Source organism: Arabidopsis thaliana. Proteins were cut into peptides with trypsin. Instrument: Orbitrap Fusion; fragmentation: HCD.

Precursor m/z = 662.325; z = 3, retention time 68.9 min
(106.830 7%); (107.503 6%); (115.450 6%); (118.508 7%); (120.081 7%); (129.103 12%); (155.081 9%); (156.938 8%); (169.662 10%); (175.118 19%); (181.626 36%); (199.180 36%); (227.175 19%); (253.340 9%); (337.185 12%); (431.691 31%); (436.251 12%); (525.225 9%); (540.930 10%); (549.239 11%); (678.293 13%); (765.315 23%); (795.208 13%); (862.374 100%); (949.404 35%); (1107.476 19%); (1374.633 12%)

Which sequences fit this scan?
LLSEPAPGISASPSEENMR
Posterior probability: 99%

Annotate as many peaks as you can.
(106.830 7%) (n/a); (107.503 6%) (n/a); (115.450 6%) (n/a); (118.508 7%) (n/a); (120.081 7%) (n/a); (129.103 12%) (n/a); (155.081 9%) (int. PG); (156.938 8%) (n/a); (169.662 10%) (n/a); (175.118 19%) (y1); (181.626 36%) (n/a); (199.180 36%) (a2); (227.175 19%) (b2); (253.340 9%) (n/a); (337.185 12%) (n/a); (431.691 31%) (y7^2); (436.251 12%) (n/a); (525.225 9%) (n/a); (540.930 10%) (n/a); (549.239 11%) (y4); (678.293 13%) (y5); (765.315 23%) (y6); (795.208 13%) (n/a); (862.374 100%) (y7); (949.404 35%) (y8); (1107.476 19%) (y10); (1374.633 12%) (y13)